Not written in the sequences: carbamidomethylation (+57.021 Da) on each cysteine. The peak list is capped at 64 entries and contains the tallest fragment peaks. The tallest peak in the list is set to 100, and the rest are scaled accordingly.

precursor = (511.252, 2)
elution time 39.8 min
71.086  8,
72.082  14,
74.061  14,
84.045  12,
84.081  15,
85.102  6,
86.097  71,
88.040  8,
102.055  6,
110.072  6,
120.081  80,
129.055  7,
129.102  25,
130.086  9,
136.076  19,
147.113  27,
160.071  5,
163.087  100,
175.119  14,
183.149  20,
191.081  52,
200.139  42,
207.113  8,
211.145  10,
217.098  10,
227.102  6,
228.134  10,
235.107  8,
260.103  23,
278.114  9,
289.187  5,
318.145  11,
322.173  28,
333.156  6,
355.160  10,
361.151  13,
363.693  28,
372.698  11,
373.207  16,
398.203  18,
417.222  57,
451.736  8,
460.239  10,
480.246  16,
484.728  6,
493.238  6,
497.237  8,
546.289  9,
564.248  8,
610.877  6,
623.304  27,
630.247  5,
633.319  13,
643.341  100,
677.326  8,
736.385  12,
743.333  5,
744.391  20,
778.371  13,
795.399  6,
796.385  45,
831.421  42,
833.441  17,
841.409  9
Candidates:
1. (carb)-FSTPEQAAK | near certain
Modifications: carbamylation on the N-terminus | Calculated mass: 1020.4876 Da | Share of listed intensity explained: 56% | Bond coverage: 6 of 8 | Source protein: Heterogeneous nuclear ribonucleoprotein L (HNRNPL, P14866) | Residues: 485-493 | Residues the ladder does not order: E5-Q6
Annotated peaks:
- immonium T, 74.061
- immonium E-H2O, 84.045
- immonium K-NH3, 84.081
- immonium E, 102.055
- immonium F, 120.081
- y1-H2O, 129.102
- y1-NH3, 130.086
- y1, 147.113
- a1, 163.087
- b1, 191.081
- y2-H2O, 200.139
- int(PE), 227.102
- b2-H2O, 260.103
- b2, 278.114
- y3, 289.187
- y6^2, 322.173
- int(PEQ), 355.160
- b3-H2O, 361.151
- y7-H2O^2, 363.693
- y7^2, 372.698
- int(PEQAA), 497.237
- y5, 546.289
- y6, 643.341
- y7, 744.391
- y8, 831.421

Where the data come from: Sample: Homo sapiens. The sample: strain: U2OS; treatment: hydroxyurea; time: 2 h; extract: His10-SUMO-2 conjugate purification (denaturing). Proteolytic enzyme: trypsin. Fragment ions were generated by HCD.